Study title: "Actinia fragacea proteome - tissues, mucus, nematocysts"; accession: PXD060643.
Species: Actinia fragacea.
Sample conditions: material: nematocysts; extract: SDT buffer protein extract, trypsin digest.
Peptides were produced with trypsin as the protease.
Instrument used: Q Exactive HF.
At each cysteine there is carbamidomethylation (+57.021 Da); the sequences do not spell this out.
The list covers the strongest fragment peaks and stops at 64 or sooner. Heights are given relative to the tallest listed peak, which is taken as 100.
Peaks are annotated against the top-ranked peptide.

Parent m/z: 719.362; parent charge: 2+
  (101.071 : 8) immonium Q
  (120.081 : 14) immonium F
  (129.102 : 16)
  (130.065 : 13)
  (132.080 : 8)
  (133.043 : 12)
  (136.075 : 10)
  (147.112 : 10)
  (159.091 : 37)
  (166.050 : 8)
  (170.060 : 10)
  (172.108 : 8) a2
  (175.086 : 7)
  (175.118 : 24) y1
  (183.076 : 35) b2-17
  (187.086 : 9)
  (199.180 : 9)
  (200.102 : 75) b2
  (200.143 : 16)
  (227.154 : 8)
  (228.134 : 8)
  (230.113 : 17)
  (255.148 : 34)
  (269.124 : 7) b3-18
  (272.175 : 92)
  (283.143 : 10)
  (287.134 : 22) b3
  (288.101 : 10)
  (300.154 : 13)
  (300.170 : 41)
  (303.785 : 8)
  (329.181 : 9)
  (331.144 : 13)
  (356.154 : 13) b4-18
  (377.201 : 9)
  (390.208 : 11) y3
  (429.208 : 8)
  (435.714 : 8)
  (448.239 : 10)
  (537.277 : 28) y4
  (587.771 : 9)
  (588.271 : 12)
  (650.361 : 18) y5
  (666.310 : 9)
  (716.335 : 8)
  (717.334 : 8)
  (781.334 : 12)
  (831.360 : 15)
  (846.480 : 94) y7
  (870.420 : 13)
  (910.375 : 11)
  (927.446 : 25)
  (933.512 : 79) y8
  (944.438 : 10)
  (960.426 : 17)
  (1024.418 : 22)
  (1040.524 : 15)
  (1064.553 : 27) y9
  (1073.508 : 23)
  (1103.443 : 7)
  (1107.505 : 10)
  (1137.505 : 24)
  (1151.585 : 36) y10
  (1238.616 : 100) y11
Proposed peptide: AQSSMSPVIFTNR
Conf.: confident
PTMs: none | Chemical formula: C61H100N18O20S | Monoisotopic mass: 1436.7082 Da | Backbone bonds with an ion: 9 of 12 | Source protein: Glutathione hydrolase 1 proenzyme-like (LOC116304789, A0A6P8ITA0) | Location: 463-475 | Neutral mass: 1436.709 Da | Stretches of unproven order: A1-Q2, P7-V8, T11-N12